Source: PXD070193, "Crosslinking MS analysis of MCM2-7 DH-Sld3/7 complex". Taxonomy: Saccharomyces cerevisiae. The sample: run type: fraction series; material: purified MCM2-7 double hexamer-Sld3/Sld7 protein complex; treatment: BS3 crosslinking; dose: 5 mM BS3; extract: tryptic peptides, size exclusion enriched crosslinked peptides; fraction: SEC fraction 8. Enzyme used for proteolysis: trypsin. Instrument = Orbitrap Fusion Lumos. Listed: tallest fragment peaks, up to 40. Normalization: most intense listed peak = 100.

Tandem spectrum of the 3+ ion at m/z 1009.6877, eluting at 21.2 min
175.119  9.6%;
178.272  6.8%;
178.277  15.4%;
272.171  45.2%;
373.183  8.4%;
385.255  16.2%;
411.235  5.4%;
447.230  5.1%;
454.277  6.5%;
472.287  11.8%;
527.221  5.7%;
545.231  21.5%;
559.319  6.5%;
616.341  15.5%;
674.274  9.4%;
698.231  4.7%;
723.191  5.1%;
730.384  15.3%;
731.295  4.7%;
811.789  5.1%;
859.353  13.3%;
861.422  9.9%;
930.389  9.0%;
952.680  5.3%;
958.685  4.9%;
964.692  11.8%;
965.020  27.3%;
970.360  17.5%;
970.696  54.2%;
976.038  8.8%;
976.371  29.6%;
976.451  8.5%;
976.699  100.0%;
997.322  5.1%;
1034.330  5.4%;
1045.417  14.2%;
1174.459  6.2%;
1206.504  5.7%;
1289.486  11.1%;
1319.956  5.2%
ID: RSEGDEGQADDDEQQDDDMN(deam)GS(ph)S(ph)LPR
Estimated probability: 70%
Runners-up: RSEGDEGQADDDEQ(deam)QDDDMNGS(ph)S(ph)LPR (confidence 10%); RSEGDEGQADDDEQQ(deam)DDDMNGS(ph)S(ph)LPR (confidence 10%)
From protein: DNA replication licensing factor MCM6 (MCM6, A6ZTY8) | Position in protein: 205-230 | Protein's organism: Saccharomyces cerevisiae | Precursor neutral mass: 3026.041 Da
Annotation for the leading candidate:
y2	272.17
b5	545.23
y3	385.26
b10	1045.42
b8	859.35
y1	175.12
b6	674.27
b9	930.39
b3	373.18
y4-H3PO4	454.28
b5-H2O	527.22
b7	731.30